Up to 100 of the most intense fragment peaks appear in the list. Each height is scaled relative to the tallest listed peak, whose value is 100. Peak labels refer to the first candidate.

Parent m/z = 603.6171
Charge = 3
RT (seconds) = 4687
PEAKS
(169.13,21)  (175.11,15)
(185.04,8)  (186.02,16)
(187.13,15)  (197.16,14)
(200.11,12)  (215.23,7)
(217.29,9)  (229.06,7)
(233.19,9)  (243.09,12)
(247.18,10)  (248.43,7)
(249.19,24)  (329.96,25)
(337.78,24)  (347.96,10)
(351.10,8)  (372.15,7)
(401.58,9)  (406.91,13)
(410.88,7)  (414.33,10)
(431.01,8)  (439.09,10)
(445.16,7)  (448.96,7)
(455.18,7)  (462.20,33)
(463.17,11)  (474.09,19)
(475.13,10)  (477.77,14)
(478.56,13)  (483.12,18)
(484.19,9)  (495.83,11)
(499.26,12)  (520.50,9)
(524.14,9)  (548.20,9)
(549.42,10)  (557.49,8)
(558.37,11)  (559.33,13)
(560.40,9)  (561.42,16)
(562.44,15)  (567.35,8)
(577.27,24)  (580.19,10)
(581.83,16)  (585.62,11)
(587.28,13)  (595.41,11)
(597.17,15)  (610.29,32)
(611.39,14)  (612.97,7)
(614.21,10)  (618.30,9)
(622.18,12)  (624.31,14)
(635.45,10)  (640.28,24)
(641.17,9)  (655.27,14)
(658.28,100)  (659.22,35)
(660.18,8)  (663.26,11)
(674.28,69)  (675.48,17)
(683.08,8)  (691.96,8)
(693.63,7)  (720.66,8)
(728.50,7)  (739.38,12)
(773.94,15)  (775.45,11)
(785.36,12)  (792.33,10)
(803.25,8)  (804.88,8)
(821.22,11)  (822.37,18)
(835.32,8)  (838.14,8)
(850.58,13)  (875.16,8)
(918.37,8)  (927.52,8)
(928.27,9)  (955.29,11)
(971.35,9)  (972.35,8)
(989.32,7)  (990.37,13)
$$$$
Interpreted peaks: 175.11: y1, 249.19: a2, 445.16: y4-NH3, 462.20: y4, 463.17: y4 isotope, 561.42: y5, 567.35: b9-H2O++, 640.28: b5, 641.17: b5 isotope, 658.28: y6, 659.22: y6 isotope, 674.28: b11++, 785.36: b6-H2O, 803.25: b6
Best match: YLM(ox)DTYGQYPVGMVR
Chance of being right: 99%
Alternative assignments: none found
Modifications: oxidation on M3 | Formula: C81H121N19O24S2 | Theoretical neutral mass: 1807.8273 Da | Explained intensity: 27% | Bonds covered: 6 of 14 | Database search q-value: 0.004 | Source protein: Acetylornithine aminotransferase (argD, D6GTY0) | Location: 18-32 | Organism: Filifactor alocis | Precursor neutral mass: 1807.829 Da | Residues whose order the peaks leave open: Y1-T5, G7-Y9, G12-V14

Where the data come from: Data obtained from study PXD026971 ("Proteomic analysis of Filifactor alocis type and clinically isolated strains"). Source organism: Filifactor alocis. The sample: material: cells; medium: fastidious anaerobe agar; time: 3 days; extract: tryptic digest (PreOmics iST). Protein digestion was performed with trypsin. MS2 spectra: HCD, acquired on Orbitrap Fusion. Expect fragment mass errors of up to 0.5 m/z.